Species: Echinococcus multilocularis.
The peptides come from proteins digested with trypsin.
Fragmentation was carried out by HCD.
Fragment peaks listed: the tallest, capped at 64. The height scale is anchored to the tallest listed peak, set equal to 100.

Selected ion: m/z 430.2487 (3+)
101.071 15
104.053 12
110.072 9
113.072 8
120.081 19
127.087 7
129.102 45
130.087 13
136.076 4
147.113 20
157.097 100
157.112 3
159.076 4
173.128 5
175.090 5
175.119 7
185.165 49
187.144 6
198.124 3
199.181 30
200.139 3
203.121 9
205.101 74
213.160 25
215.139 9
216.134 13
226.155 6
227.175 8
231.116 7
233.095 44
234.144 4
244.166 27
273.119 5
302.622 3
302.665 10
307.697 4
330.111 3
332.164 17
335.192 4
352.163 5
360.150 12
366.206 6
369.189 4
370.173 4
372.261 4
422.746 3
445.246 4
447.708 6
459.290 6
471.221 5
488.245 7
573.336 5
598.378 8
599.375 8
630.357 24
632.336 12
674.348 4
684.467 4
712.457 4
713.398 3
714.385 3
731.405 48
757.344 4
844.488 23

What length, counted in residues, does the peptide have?
Residue count: 12.

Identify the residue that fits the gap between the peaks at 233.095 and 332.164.
The difference is 99.069, which corresponds to valine (V), residue mass 99.068.

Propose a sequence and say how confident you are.
TMVIITGNSKPK - 99%

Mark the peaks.
104.053 is M immonium, 129.102 is y1-18, 130.087 is y1-17, 147.113 is y1, 205.101 is a2, 226.155 is y2-18, 233.095 is b2, 244.166 is y2, 273.119 is internal TGN, 332.164 is b3, 360.150 is internal TGNS, 366.206 is y7^2+, 372.261 is y3, 422.746 is y8^2+, 445.246 is b4, 459.290 is y4, 573.336 is y5, 630.357 is y6, 713.398 is y7-18, 714.385 is y7-17, 731.405 is y7, 844.488 is y8

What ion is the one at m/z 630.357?
It is y6 at m/z 630.357: the last 6 residues (GNSKPK), charge 1+.